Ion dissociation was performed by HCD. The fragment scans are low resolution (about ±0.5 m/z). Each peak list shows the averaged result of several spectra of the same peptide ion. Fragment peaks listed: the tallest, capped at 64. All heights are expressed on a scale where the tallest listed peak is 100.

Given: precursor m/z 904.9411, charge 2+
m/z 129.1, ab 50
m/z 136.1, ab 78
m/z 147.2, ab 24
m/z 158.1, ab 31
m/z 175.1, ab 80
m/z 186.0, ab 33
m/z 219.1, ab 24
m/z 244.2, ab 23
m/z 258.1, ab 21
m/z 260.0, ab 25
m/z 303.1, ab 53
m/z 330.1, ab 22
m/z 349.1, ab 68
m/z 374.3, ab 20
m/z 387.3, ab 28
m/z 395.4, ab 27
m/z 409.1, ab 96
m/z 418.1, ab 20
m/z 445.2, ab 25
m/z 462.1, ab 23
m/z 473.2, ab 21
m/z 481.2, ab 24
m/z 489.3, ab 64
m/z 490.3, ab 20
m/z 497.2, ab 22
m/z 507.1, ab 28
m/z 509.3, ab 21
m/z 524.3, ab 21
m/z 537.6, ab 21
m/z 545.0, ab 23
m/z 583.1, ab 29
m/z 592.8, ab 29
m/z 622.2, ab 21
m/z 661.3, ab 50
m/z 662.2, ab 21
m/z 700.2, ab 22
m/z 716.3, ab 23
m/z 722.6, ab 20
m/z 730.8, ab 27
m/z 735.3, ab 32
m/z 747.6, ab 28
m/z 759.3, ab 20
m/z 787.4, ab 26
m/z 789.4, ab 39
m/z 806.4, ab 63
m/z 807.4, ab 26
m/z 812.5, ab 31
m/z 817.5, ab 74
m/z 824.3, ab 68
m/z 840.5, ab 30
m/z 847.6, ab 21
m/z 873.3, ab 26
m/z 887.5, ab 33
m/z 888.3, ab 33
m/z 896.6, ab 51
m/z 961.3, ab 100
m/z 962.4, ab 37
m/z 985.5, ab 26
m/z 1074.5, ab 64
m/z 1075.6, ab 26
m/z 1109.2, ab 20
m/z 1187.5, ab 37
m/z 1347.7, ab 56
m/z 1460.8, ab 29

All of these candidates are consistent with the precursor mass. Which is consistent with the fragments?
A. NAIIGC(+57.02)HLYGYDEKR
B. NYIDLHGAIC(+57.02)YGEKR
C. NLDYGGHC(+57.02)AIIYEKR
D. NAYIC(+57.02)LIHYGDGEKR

Candidate D: NAYIC(+57.02)LIHYGDGEKR.

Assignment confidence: secure, 99%
Ion assignments: immonium Y 136.1, a_2 158.1, y_1 175.1, b_2 186.0, y_2 303.1, b_3 349.1, b_4-NH3 445.2, b_4 462.1, y_8 2+ 481.2, y_4 489.3, y_4 isotope 490.3, b_5 622.2, y_6 661.3, y_6 isotope 662.2, y_12 2+ 730.8, b_6 735.3, y_13 2+ 812.5, y_7 824.3, y_8 961.3, y_8 isotope 962.4, b_8 985.5, y_9 1074.5, y_9 isotope 1075.6, y_10 1187.5, y_11 1347.7, y_12 1460.8